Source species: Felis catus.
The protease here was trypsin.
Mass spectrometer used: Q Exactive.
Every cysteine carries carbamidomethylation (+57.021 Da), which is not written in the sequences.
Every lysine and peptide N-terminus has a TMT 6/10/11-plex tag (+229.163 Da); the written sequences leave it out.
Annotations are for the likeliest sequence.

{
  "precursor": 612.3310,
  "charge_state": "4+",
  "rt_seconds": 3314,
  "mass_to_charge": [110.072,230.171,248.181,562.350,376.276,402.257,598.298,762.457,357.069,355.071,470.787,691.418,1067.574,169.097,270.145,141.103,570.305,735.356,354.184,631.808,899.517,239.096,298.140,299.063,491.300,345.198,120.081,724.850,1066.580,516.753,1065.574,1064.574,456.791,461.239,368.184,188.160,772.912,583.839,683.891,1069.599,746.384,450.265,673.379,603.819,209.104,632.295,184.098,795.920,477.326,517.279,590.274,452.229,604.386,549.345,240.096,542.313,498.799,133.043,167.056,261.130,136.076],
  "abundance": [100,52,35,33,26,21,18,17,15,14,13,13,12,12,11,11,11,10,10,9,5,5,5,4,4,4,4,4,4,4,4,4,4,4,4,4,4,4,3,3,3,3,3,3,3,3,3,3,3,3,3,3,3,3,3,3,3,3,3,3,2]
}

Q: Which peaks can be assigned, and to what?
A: 376.276 (y1) | 491.300 (y2) | 604.386 (y3) | 691.418 (y4) | 762.457 (y5) | 899.517 (y6) | 450.265 (y6(2+)) | 583.839 (y9(2+)) | 461.239 (b2) | 598.298 (b3) | 735.356 (b4) | 368.184 (b4(2+)) | 452.229 (b6(2+)) | 516.753 (b7(2+)) | 590.274 (b8(2+)) | 724.850 (b11(2+)) | 631.808 (b9-H2O(2+)) | 570.305 (a3) | 141.103 (internal-PA-CO) | 169.097 (internal-PA) | 209.104 (internal-HA) | 270.145 (internal-TPA) | 298.140 (internal-PAE) | 110.072 (H immonium) | 120.081 (F immonium) | 133.043 (C(cam) immonium) | 230.171 (cleaved tag)

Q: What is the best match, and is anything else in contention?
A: ACHHPAEFTPAVHASLDK [strong, 90%]

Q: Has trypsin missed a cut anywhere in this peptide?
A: No, none.

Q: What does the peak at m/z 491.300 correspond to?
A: m/z: 491.300 | Ion: y2 | Description: the last 2 residues (DK), charge 1+